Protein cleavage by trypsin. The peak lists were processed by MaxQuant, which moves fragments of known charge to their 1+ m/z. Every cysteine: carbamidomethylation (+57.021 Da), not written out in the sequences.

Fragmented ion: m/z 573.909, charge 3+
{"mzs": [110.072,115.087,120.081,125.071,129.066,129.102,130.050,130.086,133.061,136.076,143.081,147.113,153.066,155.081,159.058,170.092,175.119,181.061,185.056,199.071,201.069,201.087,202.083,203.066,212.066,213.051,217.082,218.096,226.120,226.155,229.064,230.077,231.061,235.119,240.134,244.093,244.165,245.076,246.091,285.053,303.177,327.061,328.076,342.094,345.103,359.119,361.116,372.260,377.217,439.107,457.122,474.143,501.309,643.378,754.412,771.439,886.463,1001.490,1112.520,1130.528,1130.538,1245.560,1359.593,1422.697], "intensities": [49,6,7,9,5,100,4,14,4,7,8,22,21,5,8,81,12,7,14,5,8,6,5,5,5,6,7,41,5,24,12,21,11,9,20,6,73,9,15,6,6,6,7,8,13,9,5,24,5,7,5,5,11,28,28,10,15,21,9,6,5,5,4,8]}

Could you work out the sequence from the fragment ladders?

The precursor sits at m/z 573.909 with charge 3+, so the neutral mass is 1718.705 Da.

y ions in order from the C-terminus, measured from water plus a proton (19.018):
y1 147.113: +128.095 = K
y2 244.165: +97.052 = P
y3 372.260: +128.095 = K
y 643.378: +271.118 = a gap that fits D + R (order open)
y 771.439: +128.061 = Q
y 886.463: +115.024 = D
y 1001.490: +115.027 = a mass that would fit D
y 1130.528: +129.038 = E
y 1245.560: +115.032 = D
y 1359.593: +114.033 = N
What remains between the final y ion and the whole peptide (MH+)? 360.12 = a gap, not read here

b ions: N-terminus first, starting mass one proton (1.007):
b2 246.091: +245.084 = a gap that fits M + N (order open)
b3 361.116: +115.025 = D

Combined: [245.084]DNDE[115.027]DQ[271.118]KPK. These steps give only the mass of each gap.

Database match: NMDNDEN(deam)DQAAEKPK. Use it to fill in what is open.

Gap 245.084 -> NM (245.083)
Gap 115.027 -> N(deam) (115.027)
Gap 271.118 -> AAE (271.117)
Peptide mass: 1718.705 Da (calculated).

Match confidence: very high, 99%
Peak labels:
| m/z | ion |
|---|---|
| 147.113 | y1+ |
| 244.165 | y2+ |
| 372.260 | y3+ |
| 643.378 | y6+ |
| 771.439 | y7+ |
| 886.463 | y8+ |
| 1001.490 | y9+ |
| 1130.528 | y10+ |
| 1245.560 | y11+ |
| 1359.593 | y12+ |
| 246.091 | b2+ |
| 361.116 | b3+ |
| 129.102 | y1-H2O+ |
| 130.086 | y1-NH3+ |
| 226.155 | y2-H2O+ |
| 754.412 | y7-NH3+ |
| 377.217 | y7-H2O++ |
| 1112.520 | y10-H2O+ |
| 229.064 | b2-NH3+ |
| 218.096 | a2+ |
| 345.103 | internal DND |
| 359.119 | internal NDE |
| 474.143 | internal DNDE |